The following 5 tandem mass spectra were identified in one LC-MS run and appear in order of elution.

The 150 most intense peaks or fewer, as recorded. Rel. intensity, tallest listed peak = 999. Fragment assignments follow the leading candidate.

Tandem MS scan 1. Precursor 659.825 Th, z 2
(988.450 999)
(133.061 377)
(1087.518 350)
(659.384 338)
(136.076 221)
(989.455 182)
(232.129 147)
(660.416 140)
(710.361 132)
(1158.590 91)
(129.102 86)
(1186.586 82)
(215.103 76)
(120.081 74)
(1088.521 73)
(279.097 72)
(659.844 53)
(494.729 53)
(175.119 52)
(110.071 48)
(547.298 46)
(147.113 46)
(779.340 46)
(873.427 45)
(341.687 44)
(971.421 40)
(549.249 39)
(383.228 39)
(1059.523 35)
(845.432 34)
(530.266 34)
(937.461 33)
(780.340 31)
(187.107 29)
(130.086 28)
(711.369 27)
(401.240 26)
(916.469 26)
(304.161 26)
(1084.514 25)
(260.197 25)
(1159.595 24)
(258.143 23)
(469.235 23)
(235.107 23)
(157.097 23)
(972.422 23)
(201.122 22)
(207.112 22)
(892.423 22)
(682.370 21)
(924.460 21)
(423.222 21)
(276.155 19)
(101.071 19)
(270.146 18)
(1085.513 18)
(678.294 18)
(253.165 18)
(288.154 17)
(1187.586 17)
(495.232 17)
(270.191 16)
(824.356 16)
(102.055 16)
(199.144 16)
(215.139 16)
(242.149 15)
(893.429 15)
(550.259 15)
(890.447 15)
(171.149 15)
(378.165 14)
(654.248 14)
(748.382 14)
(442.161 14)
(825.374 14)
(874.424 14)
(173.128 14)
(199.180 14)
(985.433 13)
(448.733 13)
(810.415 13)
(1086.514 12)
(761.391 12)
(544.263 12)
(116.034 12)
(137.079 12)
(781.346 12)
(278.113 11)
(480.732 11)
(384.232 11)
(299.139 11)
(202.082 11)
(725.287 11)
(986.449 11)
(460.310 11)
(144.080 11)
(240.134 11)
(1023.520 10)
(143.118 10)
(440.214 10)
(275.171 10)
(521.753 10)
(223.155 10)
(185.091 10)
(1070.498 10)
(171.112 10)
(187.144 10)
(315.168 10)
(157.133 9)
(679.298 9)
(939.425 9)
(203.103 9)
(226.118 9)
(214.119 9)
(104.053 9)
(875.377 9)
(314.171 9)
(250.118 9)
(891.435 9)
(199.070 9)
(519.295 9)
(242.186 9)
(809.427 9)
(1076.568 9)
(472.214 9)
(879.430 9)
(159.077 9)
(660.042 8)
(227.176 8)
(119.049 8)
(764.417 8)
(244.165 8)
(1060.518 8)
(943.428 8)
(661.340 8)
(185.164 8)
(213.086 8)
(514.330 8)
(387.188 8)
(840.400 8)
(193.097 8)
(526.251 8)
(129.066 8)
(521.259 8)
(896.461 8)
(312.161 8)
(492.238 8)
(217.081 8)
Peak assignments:
133.061  y1
232.129  y2
270.191  b2
547.298  b4
710.361  b5
873.427  b6
988.450  b7
494.729  b7++
1087.518  b8
544.263  b8++
1186.586  b9
116.034  y1-NH3
214.119  y2-H2O
215.103  y2-NH3
314.171  y3-NH3
253.165  b2-NH3
530.266  b4-NH3
971.421  b7-NH3
1070.498  b8-NH3
682.370  a5
845.432  a6
1059.523  a8
1158.590  a9
171.149  internal-VV-CO
199.144  internal-VV
250.118  internal-NY-CO
278.113  internal-NY
279.097  internal-YD
378.165  internal-YDV
442.161  internal-YYD
136.076  immonium Y
137.079  immonium Y isotope
495.232  b7++ isotope
711.369  b5 isotope
874.424  b6 isotope
972.422  b7-NH3 isotope
989.455  b7 isotope
1060.518  a8 isotope
1088.521  b8 isotope
1159.595  a9 isotope
1187.586  b9 isotope
Likeliest peptide: LRNYYYDVVN
Estimated probability: 0.99
Other candidates: n/a
Theoretical neutral mass: 1317.6354 Da
Measured neutral mass: 1317.635 Da
Residues whose order the peaks leave open: L1-R2, N3-Y4

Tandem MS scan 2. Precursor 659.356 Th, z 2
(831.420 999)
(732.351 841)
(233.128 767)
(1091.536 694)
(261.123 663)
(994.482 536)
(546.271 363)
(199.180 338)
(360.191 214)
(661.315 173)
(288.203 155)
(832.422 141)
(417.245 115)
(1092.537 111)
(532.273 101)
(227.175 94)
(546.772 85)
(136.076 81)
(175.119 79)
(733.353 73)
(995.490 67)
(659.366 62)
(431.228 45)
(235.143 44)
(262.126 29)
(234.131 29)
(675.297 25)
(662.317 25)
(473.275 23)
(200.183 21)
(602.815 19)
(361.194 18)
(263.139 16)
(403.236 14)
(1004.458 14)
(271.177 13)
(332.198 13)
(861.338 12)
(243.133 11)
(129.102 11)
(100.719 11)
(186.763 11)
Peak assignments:
175.119  y1
288.203  y2
417.245  y3
532.273  y4
661.315  y5
732.351  y6
831.420  y7
994.482  y8
1091.536  y9
546.271  y9++
602.815  y10++
227.175  b2
271.177  y2-NH3
199.180  a2
233.128  internal-PY-CO
235.143  internal-YV-CO
243.133  internal-EL
261.123  internal-PY
263.139  internal-YV
360.191  internal-PYV
431.228  internal-PYVA
473.275  internal-LPYV
675.297  internal-PYVAED
136.076  immonium Y
200.183  a2 isotope
234.131  internal-PY-CO isotope
262.126  internal-PY isotope
361.194  internal-PYV isotope
546.772  y9++ isotope
662.317  y5 isotope
733.353  y6 isotope
832.422  y7 isotope
995.490  y8 isotope
1092.537  y9 isotope
Likeliest peptide: LLPYVAEDELR
Estimated probability: 0.99
Other candidates: n/a
Theoretical neutral mass: 1316.6976 Da
Measured neutral mass: 1316.697 Da
Residues whose order the peaks leave open: none

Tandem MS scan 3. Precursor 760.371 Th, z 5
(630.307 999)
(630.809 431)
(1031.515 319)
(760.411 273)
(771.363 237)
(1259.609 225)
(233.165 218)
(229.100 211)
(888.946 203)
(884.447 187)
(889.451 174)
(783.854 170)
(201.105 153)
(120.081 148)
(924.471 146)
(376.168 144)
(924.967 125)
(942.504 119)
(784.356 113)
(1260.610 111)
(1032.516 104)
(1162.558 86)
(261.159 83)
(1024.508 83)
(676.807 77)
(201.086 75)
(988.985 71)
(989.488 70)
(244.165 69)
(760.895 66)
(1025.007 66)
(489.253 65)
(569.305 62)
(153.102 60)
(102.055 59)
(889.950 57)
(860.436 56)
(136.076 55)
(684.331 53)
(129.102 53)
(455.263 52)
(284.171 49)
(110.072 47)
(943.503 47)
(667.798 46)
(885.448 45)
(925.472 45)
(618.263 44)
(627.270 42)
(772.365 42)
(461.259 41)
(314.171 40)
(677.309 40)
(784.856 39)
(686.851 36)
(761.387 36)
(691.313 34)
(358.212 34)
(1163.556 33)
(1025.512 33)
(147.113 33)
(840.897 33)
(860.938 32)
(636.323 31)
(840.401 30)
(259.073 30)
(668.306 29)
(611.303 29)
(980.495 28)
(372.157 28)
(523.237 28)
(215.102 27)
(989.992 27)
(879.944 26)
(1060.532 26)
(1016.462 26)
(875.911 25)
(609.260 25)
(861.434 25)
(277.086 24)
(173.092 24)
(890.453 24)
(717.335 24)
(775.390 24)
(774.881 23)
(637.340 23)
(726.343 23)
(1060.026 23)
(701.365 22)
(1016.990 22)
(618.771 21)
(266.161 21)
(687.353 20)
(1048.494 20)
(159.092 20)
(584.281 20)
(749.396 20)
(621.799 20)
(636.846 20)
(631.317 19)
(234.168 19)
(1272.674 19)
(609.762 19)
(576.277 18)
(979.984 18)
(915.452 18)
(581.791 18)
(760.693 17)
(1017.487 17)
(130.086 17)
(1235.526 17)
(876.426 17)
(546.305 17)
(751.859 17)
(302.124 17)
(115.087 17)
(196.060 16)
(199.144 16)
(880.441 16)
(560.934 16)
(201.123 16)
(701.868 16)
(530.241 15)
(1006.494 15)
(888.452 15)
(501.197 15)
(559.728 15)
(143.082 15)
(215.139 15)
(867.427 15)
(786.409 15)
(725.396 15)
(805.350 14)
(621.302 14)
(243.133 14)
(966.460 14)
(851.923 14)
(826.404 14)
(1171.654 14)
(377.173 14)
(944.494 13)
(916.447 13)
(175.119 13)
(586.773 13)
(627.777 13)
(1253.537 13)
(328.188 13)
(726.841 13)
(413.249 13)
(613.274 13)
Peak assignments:
147.113  y1
284.171  y2
546.305  y4
942.504  y8
1171.654  y10
1272.674  y11
636.846  y11++
701.365  y12++
860.436  y15++
888.946  y16++
924.471  y17++
988.985  y18++
1024.508  y19++
1060.026  y20++
277.086  b2
1253.537  b11
627.270  b11++
676.807  b12++
726.343  b13++
783.854  b14++
840.401  b15++
875.911  b16++
129.102  y1-H2O
130.086  y1-NH3
266.161  y2-H2O
851.923  y15-NH3++
879.944  y16-H2O++
915.452  y17-H2O++
979.984  y18-H2O++
259.073  b2-H2O
372.157  b3-H2O
501.197  b4-H2O
1235.526  b11-H2O
618.263  b11-H2O++
667.798  b12-H2O++
717.335  b13-H2O++
102.055  a1
314.171  internal-VVD
328.188  internal-VDL
110.072  immonium H
120.081  immonium F
136.076  immonium Y
618.771  b11-H2O++ isotope
627.777  b11++ isotope
668.306  b12-H2O++ isotope
677.309  b12++ isotope
701.868  y12++ isotope
726.841  b13++ isotope
784.356  b14++ isotope
784.856  b14++ 2nd isotope
840.897  b15++ isotope
860.938  y15++ isotope
861.434  y15++ 2nd isotope
880.441  y16-H2O++ isotope
889.451  y16++ isotope
889.950  y16++ 2nd isotope
890.453  y16++ 3rd isotope
924.967  y17++ isotope
925.472  y17++ 2nd isotope
943.503  y8 isotope
989.488  y18++ isotope
989.992  y18++ 2nd isotope
1025.007  y19++ isotope
1025.512  y19++ 2nd isotope
1060.532  y20++ isotope
Likeliest peptide: EM(ox)IESM(ox)KEGSVVVDLAAEAGGNFETTKPGELYVHK
Estimated probability: 0.99
Other candidates: n/a
Theoretical neutral mass: 3796.8176 Da
Measured neutral mass: 3796.819 Da
Residues whose order the peaks leave open: E1-M2, I3-V11, G21-F23, T26-K27, P28-L31, Y32-V33
Likely co-fragmented peptide: FLPMFLSDNPNPK (2+), giving y2 244.165, b2 261.159, b3 358.212, y4 455.263, b4 489.253, y5 569.305, b5 636.323, y6 684.331, y7 771.363, y8 884.447, y9 1031.515, b10 1162.558, y11 1259.609

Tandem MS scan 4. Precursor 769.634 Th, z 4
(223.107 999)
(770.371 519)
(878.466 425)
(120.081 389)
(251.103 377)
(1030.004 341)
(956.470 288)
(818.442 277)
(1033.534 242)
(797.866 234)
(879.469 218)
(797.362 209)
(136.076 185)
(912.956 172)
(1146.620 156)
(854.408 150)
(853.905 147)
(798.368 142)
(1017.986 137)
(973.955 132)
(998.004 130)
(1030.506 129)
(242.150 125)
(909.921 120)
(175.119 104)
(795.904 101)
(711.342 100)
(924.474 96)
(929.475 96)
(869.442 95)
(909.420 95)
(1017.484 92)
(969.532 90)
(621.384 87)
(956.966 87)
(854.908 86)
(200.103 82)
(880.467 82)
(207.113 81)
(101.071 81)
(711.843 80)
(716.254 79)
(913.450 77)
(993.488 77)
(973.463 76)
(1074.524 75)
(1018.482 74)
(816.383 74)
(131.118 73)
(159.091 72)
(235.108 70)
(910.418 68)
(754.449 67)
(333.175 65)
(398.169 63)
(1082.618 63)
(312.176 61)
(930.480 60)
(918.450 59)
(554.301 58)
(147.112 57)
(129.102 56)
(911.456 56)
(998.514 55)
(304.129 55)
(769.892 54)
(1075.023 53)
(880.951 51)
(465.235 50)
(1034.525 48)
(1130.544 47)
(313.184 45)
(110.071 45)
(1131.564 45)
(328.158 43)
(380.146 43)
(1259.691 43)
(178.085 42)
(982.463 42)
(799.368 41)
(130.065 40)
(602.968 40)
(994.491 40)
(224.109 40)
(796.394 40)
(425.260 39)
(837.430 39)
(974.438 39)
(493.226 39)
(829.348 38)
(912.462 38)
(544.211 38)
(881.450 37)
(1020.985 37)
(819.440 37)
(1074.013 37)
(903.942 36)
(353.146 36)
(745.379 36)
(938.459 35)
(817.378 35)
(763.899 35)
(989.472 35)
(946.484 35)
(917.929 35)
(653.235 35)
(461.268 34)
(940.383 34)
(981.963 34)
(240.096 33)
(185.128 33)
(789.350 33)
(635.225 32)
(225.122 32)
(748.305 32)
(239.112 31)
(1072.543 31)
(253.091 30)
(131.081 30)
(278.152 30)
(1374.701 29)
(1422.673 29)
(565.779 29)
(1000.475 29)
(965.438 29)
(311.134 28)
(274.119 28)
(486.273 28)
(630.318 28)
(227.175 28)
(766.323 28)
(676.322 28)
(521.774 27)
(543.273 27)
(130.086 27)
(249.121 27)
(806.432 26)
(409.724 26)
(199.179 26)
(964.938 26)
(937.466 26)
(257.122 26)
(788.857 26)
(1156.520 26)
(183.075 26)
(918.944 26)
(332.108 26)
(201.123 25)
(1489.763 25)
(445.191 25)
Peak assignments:
175.119  y1
312.176  y2
425.260  y3
621.384  y5
878.466  y7
993.488  y8
1130.544  y9
565.779  y9++
711.342  y12++
797.362  y14++
853.905  y15++
917.929  y16++
981.963  y17++
1017.484  y18++
1074.013  y19++
242.150  b2
543.273  b5
630.318  b6
816.383  b7
929.475  b8
788.857  y14-NH3++
909.420  y16-NH3++
973.463  y17-NH3++
225.122  b2-NH3
911.456  b8-H2O
313.184  internal-LAQ
328.158  internal-AQQ
101.071  immonium Q
110.071  immonium H
120.081  immonium F
159.091  immonium W
711.843  y12++ isotope
797.866  y14++ isotope
798.368  y14++ 2nd isotope
854.408  y15++ isotope
854.908  y15++ 2nd isotope
879.469  y7 isotope
880.467  y7 2nd isotope
909.921  y16-NH3++ isotope
910.418  y16-NH3++ 2nd isotope
912.462  b8-H2O isotope
930.480  b8 isotope
982.463  y17++ isotope
994.491  y8 isotope
1017.986  y18++ isotope
1018.482  y18++ 2nd isotope
1074.524  y19++ isotope
1075.023  y19++ 2nd isotope
Likeliest peptide: LQETASWLLAQQLGDGSFHDPC(cam)PVIHR
Estimated probability: 0.99
Other candidates: n/a
Theoretical neutral mass: 3074.5032 Da
Measured neutral mass: 3074.507 Da
Residues whose order the peaks leave open: L1-Q2, E3-A5, G14-D15, G16-F18, P21-C22, P23-V24

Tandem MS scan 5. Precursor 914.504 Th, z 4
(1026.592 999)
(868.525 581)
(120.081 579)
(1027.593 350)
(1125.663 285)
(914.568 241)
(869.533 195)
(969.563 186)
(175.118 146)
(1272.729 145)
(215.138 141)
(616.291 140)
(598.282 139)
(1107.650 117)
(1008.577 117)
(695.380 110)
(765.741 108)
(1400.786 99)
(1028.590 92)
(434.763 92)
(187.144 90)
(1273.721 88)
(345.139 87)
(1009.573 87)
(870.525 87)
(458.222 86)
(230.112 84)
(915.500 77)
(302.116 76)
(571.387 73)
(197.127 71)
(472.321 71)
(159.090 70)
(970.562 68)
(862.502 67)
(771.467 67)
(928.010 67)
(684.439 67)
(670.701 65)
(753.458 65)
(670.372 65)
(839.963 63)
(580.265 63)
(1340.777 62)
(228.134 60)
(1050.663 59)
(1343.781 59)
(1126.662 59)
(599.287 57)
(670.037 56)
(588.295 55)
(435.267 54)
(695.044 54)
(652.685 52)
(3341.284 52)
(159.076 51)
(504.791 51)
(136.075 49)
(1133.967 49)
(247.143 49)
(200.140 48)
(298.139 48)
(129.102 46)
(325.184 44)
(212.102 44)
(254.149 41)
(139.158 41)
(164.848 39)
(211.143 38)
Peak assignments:
175.118  y1
472.321  y4
571.387  y5
771.467  y7
868.525  y8
434.763  y8++
969.563  y9
1026.592  y10
1125.663  y11
1272.729  y12
1343.781  y13
1400.786  y14
215.138  b2
458.222  b5
616.291  b7
753.458  y7-H2O
1008.577  y10-H2O
504.791  y10-H2O++
1107.650  y11-H2O
197.127  b2-H2O
254.149  b3-H2O
325.184  b4-H2O
598.282  b7-H2O
187.144  a2
588.295  a7
159.076  internal-TG
200.140  internal-KA
212.102  internal-TGA-H2O
230.112  internal-TGA
247.143  internal-FV
298.139  internal-PAE
345.139  internal-TGAD
120.081  immonium F
435.267  y8++ isotope
599.287  b7-H2O isotope
869.533  y8 isotope
970.562  y9 isotope
1009.573  y10-H2O isotope
1027.593  y10 isotope
1028.590  y10 2nd isotope
1126.662  y11 isotope
Likeliest peptide: LTGADGTPPGFLLKALIGMTAGATGAFVGTPAEVALIR
Estimated probability: 0.90
Other candidates: n/a
Theoretical neutral mass: 3653.9855 Da
Measured neutral mass: 3653.987 Da
Residues whose order the peaks leave open: L1-T2, G3-D5, G6-T7, P8-T24, A32-E33, A35-I37

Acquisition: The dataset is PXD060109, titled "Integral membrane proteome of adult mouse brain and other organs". Sample from Mus musculus. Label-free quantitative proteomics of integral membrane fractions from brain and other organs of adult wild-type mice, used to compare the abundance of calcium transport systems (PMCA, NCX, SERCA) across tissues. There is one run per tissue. The proteins underwent trypsin digestion.